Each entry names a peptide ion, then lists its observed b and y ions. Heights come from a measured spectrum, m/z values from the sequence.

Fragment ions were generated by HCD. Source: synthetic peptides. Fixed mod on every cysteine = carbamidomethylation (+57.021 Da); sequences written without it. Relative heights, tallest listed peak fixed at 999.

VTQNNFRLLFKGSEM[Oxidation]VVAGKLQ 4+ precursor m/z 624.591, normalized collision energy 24
147.076(82) <y(1)>
201.123(289) <b(2)>
258.661(22) <y(5)^2+>
260.160(43) <y(2)>
308.195(80) <y(6)^2+>
329.182(12) <b(3)>
357.729(10) <y(7)^2+>
388.255(12) <y(3)>
430.722(17) <b(7)^2+>
431.247(13) <y(8)^2+>
443.225(10) <b(4)>
445.277(190) <y(4)>
487.264(27) <b(8)^2+>
516.314(640) <y(5)>
543.806(30) <b(9)^2+>
545.626(10) <b(14)^3+>
594.638(234) <b(15)^3+>
598.010(13) <y(16)^3+>
615.382(229) <y(6)>
627.661(158) <b(16)^3+>
631.842(11) <y(12)^2+>
647.033(31) <y(17)^3+>
660.684(64) <b(17)^3+>
684.363(41) <b(18)^3+>
685.047(43) <y(18)^3+>
705.376(49) <y(13)^2+>
714.451(44) <y(7)>
723.061(224) <y(19)^3+>
746.068(12) <b(20)^3+>
753.415(10) <b(13)^2+>
761.919(17) <y(14)^2+>
765.747(999) <y(20)^3+>
783.763(13) <b(21)^3+>
799.430(622) <y(21)^3+>
817.936(21) <b(14)^2+>
818.461(34) <y(15)^2+>
891.454(195) <b(15)^2+>
940.988(241) <b(16)^2+>
990.522(13) <b(17)^2+>
990.529(13) <y(9)>
1086.605(8) <b(9)>
1134.582(9) <y(11)>
1233.674(12) <b(10)>

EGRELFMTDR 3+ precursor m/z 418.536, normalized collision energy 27
175.119(251) <y(1)>
187.071(33) <b(2)>
196.100(22) <y(3)^2+>
261.621(49) <y(4)^2+>
290.146(112) <y(2)>
335.155(30) <y(5)^2+>
343.172(10) <b(3)>
391.194(875) <y(3)>
472.215(65) <b(4)>
522.234(999) <y(4)>
534.269(8) <y(8)^2+>
562.779(63) <y(9)^2+>
585.299(270) <b(5)>
669.302(226) <y(5)>
732.367(253) <b(6)>
863.408(11) <b(7)>

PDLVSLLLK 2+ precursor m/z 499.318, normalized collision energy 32
147.113(311) <y(1)>
213.087(999) <b(2)>
260.197(292) <y(2)>
326.171(522) <b(3)>
373.281(177) <y(3)>
425.239(138) <b(4)>
486.365(71) <y(4)>
512.271(87) <b(5)>
573.397(533) <y(5)>
625.356(191) <b(6)>
672.465(577) <y(6)>
738.440(59) <b(7)>
785.549(622) <y(7)>
900.576(899) <y(8)>

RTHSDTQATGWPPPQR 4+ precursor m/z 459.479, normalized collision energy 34
175.119(283) <y(1)>
200.619(37) <y(3)^2+>
249.145(237) <y(4)^2+>
297.672(397) <y(5)^2+>
299.141(79) <b(5)^2+>
349.664(82) <b(6)^2+>
395.215(84) <b(3)>
400.230(355) <y(3)>
413.694(533) <b(7)^2+>
449.212(283) <b(8)^2+>
497.283(999) <y(4)>
499.736(55) <b(9)^2+>
528.247(143) <b(10)^2+>
560.269(35) <y(15)^3+>
594.336(897) <y(5)>
597.274(176) <b(5)>
698.322(134) <b(6)>
826.380(105) <b(7)>
897.417(57) <b(8)>
1055.486(164) <b(10)>

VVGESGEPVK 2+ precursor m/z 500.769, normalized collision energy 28
147.113(14) <y(1)>
199.144(258) <b(2)>
246.181(2) <y(2)>
256.166(25) <b(3)>
343.234(82) <y(3)>
385.208(10) <b(4)>
401.701(1) <y(8)^2+>
451.235(39) <y(9)^2+>
472.277(1) <y(4)>
529.298(23) <y(5)>
616.330(106) <y(6)>
658.304(4) <b(7)>
745.373(35) <y(7)>
755.357(4) <b(8)>
802.394(999) <y(8)>
854.425(2) <b(9)>
901.463(106) <y(9)>

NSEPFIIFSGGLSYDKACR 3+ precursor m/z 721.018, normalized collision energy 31
175.119(201) <y(1)>
202.082(940) <b(2)>
331.125(659) <b(3)>
406.187(61) <y(3)>
534.282(399) <y(4)>
563.769(94) <y(10)^2+>
607.285(429) <y(11)^2+>
649.309(176) <y(5)>
680.819(739) <y(12)^2+>
737.361(984) <y(13)^2+>
793.903(726) <y(14)^2+>
801.414(54) <b(7)>
812.372(216) <y(6)>
867.438(314) <y(15)^2+>
899.404(440) <y(7)>
915.964(999) <y(16)^2+>
1069.510(178) <y(9)>
1126.531(421) <y(10)>
1213.563(694) <y(11)>
1360.631(554) <y(12)>
1473.715(224) <y(13)>

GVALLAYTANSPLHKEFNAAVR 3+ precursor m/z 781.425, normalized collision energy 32
157.097(313) <b(2)>
175.119(163) <y(1)>
228.134(999) <b(3)>
274.187(27) <y(2)>
341.218(394) <b(4)>
345.224(40) <y(3)>
416.262(36) <y(4)>
454.302(97) <b(5)>
525.340(30) <b(6)>
530.305(75) <y(5)>
536.288(136) <y(9)^2+>
641.357(183) <y(11)^2+>
677.373(133) <y(6)>
684.873(92) <y(12)^2+>
741.894(118) <y(13)^2+>
777.413(227) <y(14)^2+>
806.416(241) <y(7)>
827.937(324) <y(15)^2+>
909.468(452) <y(16)^2+>
934.510(203) <y(8)>
944.987(480) <y(17)^2+>
1001.529(284) <y(18)^2+>
1071.569(127) <y(9)>
1093.589(37) <y(20)^2+>
1281.706(183) <y(11)>
1368.738(50) <y(12)>
1482.781(44) <y(13)>

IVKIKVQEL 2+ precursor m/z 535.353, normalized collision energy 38
132.102(999) <y(1)>
213.160(182) <b(2)>
261.145(78) <y(2)>
341.255(145) <b(3)>
389.203(140) <y(3)>
429.276(88) <y(7)^2+>
454.339(134) <b(4)>
616.366(388) <y(5)>
729.451(412) <y(6)>
857.545(601) <y(7)>
956.614(119) <y(8)>

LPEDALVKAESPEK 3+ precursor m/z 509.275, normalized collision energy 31
147.113(138) <y(1)>
211.144(46) <b(2)>
276.155(15) <y(2)>
340.187(15) <b(3)>
373.208(87) <y(3)>
394.711(65) <y(7)^2+>
444.245(30) <y(8)^2+>
460.240(120) <y(4)>
500.787(29) <y(9)^2+>
526.251(160) <b(5)>
536.306(113) <y(10)^2+>
589.283(70) <y(5)>
593.819(164) <y(11)^2+>
639.335(30) <b(6)>
658.341(374) <y(12)^2+>
660.320(242) <y(6)>
690.356(29) <b(13)^2+>
706.867(999) <y(13)^2+>
788.415(196) <y(7)>
887.483(120) <y(8)>
1000.567(53) <y(9)>
1071.604(25) <y(10)>
1186.631(45) <y(11)>

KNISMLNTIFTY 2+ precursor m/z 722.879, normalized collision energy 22
182.081(184) <y(1)>
243.145(12) <b(2)>
283.129(999) <y(2)>
344.197(4) <b(6)^2+>
356.229(77) <b(3)>
430.197(544) <y(3)>
443.261(43) <b(4)>
451.742(96) <b(8)^2+>
508.284(167) <b(9)^2+>
543.281(41) <y(4)>
574.302(122) <b(5)>
581.818(205) <b(10)^2+>
632.342(495) <b(11)^2+>
644.329(41) <y(5)>
687.386(165) <b(6)>
758.372(58) <y(6)>
801.429(80) <b(7)>
871.456(57) <y(7)>
902.476(172) <b(8)>
1002.496(12) <y(8)>
1015.560(820) <b(9)>
1089.529(28) <y(9)>
1162.629(634) <b(10)>
1263.677(98) <b(11)>

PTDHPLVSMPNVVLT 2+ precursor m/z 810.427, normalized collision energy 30
120.066(18) <y(1)>
233.150(156) <y(2)>
314.135(19) <b(3)>
332.218(18) <y(3)>
380.703(9) <b(7)^2+>
424.219(23) <b(8)^2+>
451.194(126) <b(4)>
489.739(69) <b(9)^2+>
538.266(92) <b(10)^2+>
548.246(18) <b(5)>
595.287(999) <b(11)^2+>
642.382(42) <y(6)>
644.821(650) <b(12)^2+>
661.330(90) <b(6)>
694.356(69) <b(13)^2+>
750.898(10) <b(14)^2+>
760.399(262) <b(7)>
773.423(6) <y(7)>
847.431(120) <b(8)>
860.455(6) <y(8)>
978.471(574) <b(9)>
1075.524(9) <b(10)>
1189.567(347) <b(11)>
1288.635(217) <b(12)>
1387.704(115) <b(13)>

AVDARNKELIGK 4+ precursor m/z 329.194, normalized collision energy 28
147.113(500) <y(1)>
171.113(278) <b(2)>
204.134(999) <y(2)>
317.218(409) <y(3)>
343.545(177) <y(9)^3+>
381.888(316) <y(10)^3+>
414.910(66) <y(11)^3+>
430.302(327) <y(4)>
442.733(57) <b(8)^2+>
514.814(316) <y(9)^2+>
559.345(108) <y(5)>
572.328(709) <y(10)^2+>
755.416(73) <b(7)>